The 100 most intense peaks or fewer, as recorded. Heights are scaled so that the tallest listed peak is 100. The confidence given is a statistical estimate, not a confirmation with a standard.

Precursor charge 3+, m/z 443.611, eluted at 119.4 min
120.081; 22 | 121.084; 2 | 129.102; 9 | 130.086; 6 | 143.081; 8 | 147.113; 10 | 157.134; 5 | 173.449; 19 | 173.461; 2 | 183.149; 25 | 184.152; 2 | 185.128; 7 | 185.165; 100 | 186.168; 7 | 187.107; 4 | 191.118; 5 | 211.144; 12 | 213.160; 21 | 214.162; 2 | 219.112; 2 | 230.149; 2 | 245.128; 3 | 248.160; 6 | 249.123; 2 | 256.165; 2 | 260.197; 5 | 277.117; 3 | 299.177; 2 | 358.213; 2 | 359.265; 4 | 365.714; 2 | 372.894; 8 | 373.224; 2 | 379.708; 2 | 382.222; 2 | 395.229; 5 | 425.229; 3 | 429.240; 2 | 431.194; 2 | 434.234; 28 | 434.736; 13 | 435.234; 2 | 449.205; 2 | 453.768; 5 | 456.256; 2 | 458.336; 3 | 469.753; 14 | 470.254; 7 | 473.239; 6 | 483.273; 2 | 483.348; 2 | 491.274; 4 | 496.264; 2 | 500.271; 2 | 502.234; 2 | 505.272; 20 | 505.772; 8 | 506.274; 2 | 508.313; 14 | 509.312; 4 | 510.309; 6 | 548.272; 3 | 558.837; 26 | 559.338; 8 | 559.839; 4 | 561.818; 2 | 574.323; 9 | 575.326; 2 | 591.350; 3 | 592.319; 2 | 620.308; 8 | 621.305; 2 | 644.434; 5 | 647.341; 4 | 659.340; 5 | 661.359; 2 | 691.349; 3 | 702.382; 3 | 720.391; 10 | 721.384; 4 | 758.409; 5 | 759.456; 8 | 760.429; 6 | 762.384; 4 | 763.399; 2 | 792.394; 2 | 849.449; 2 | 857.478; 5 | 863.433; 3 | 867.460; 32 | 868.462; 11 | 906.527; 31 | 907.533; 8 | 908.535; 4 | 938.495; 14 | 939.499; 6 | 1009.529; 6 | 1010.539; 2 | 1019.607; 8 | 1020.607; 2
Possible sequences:
1. LVPLFDK[+58.0055]VVLK, probability 0.75
Neutral mass: 1327.811 Da
Peak annotations: Imm-F at 120.08 | Imm-F M+1 at 121.08 | y1-H2O at 129.10 | y1-NH3 at 130.09 | y1 at 147.11 | a2 at 185.17 | a2 M+1 at 186.17 | b2 at 213.16 | b2 M+1 at 214.16 | y2 at 260.20 | int(PLF) at 358.21 | y3 at 359.27 | y9³⁺ at 372.89 | int(FDK[+58.0055]) at 449.21 | y7²⁺ at 453.77 | y4 at 458.34 | int(PLFD) at 473.24 | int(DK[+58.0055]VV) at 500.27 | y8²⁺ at 510.31 | int(FDK[+58.0055]V) at 548.27 | y9²⁺ at 558.84 | y9²⁺ M+1 at 559.34 | y9²⁺ M+2 at 559.84 | y5 at 644.43 | int(PLFDK[+58.0055]) at 659.34 | int(PLFDK[+58.0055]V) at 758.41 | y6 at 759.46 | y7 at 906.53 | y7 M+1 at 907.53 | y7 M+2 at 908.54 | y8 at 1019.61 | y8 M+1 at 1020.61

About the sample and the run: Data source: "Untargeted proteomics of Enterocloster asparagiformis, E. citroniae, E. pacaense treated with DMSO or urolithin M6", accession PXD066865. The sample: material: cell lysate; treatment: vehicle (DMSO); time: 4 h. Proteins were subjected to digestion with trypsin. Mass spectrometer: Orbitrap Fusion.